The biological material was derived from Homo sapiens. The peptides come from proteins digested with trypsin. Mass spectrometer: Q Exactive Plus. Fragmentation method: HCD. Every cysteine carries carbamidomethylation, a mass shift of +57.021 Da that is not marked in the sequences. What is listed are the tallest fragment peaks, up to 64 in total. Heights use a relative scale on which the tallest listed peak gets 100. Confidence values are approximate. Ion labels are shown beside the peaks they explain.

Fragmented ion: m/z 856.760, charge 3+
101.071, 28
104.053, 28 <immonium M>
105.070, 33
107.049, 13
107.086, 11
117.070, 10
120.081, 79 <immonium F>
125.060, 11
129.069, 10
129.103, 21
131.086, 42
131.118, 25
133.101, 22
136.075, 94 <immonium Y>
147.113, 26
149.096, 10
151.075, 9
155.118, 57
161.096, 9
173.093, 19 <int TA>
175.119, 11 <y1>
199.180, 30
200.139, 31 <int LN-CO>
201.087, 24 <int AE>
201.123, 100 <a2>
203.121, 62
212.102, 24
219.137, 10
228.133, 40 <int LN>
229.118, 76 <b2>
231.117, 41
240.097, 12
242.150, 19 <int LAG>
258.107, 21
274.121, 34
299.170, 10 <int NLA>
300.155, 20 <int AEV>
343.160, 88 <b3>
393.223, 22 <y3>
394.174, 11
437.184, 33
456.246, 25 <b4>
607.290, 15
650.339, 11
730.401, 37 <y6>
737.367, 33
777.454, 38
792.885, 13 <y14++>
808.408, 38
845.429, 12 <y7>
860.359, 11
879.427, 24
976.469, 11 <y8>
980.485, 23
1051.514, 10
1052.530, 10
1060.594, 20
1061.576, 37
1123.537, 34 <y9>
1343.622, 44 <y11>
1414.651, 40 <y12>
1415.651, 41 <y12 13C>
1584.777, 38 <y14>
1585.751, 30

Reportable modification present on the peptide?
The answer is no.

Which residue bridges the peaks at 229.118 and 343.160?
Observed 114.042, residue mass 114.043, matched to asparagine (N).

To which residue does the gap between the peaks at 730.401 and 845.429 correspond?
The match is aspartate (D): gap 115.028, residue mass 115.027.

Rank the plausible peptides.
{"DLNLAGTAEVGLAGYFMDHTVAFR": 0.99}